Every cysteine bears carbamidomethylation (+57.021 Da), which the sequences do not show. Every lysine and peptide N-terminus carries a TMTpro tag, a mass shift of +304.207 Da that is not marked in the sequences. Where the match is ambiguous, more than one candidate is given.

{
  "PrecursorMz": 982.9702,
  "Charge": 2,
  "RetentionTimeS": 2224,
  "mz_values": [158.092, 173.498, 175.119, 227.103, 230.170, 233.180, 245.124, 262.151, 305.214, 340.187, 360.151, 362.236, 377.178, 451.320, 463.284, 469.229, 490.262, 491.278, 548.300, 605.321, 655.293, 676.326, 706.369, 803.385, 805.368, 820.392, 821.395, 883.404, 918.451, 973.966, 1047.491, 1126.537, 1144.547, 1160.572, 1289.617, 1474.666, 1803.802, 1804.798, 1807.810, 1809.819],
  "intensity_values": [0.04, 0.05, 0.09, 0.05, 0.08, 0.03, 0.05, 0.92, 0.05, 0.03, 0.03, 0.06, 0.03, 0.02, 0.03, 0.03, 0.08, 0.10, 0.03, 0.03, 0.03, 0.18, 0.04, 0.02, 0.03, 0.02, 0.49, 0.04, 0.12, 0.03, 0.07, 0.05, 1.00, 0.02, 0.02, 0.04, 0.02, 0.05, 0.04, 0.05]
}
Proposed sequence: GEGGTDPELEGELDSR
Certainty: 0.99
Competing matches: n/a
Modified residues: only the fixed ones | Precursor mass error: -1.9 ppm | Explained intensity: 90% | Cleavages seen: 14 of 15 | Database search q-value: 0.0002 | Protein: Anaphase-promoting complex subunit 2 (Anapc2, F7EWF8) | Observed mass: 1963.926 Da | Order not shown by the fragments: G11-E12
Identified fragments: {"175.12": "y1", "262.15": "y2", "377.18": "y3", "490.26": "y4", "676.33": "y6", "805.37": "y7", "1144.55": "y10", "1474.67": "y14", "362.24": "b1", "491.28": "b2", "548.30": "b3", "605.32": "b4", "706.37": "b5", "821.40": "b6", "918.45": "b7", "1047.49": "b8", "1160.57": "b9", "1289.62": "b10", "158.09": "y1-17", "245.12": "y2-17", "360.15": "y3-17", "1126.54": "y10-18", "803.39": "b6-18", "463.28": "a2", "973.97": "prec-18^2", "227.10": "internal PE", "340.19": "internal PEL", "469.23": "internal PELE", "655.29": "internal PELEGE", "305.21": "cleaved tag"}

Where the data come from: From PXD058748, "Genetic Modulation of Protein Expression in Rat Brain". The specimen is from Rattus norvegicus. Sample conditions: material: whole brain. Peptides were produced with trypsin as the protease. The measurements used Orbitrap Fusion as the mass spectrometer and HCD for fragmentation.